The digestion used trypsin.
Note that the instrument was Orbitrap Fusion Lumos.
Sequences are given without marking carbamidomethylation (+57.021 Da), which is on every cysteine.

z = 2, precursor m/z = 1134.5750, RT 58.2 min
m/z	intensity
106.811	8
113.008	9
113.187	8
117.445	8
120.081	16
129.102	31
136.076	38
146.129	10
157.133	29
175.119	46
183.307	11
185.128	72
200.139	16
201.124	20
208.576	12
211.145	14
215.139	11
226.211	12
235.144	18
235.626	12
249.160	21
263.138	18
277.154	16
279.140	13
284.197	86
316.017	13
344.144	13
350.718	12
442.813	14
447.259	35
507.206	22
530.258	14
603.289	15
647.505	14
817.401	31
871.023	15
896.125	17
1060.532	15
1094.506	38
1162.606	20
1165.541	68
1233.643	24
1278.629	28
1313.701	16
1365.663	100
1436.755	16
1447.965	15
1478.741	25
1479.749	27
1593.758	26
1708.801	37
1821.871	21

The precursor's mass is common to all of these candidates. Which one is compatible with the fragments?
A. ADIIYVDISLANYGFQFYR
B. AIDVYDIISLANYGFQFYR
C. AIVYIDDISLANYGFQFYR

C
Per candidate, the matched b and y ions number 8 for A, 8 for B and 13 for C.

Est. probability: 99%
Peak assignments:
175.12  y1
817.40  y6
1094.51  y8
1165.54  y9
1278.63  y10
1365.66  y11
1478.74  y12
1593.76  y13
1708.80  y14
1821.87  y15
185.13  b2
284.20  b3
447.26  b4
157.13  a2
201.12  internal IS
235.14  internal VY-28
249.16  internal YI-28
263.14  internal VY
277.15  internal YI
344.14  internal IDD
507.21  internal YIDD
120.08  imm F
136.08  imm Y
1479.75  y12 iso1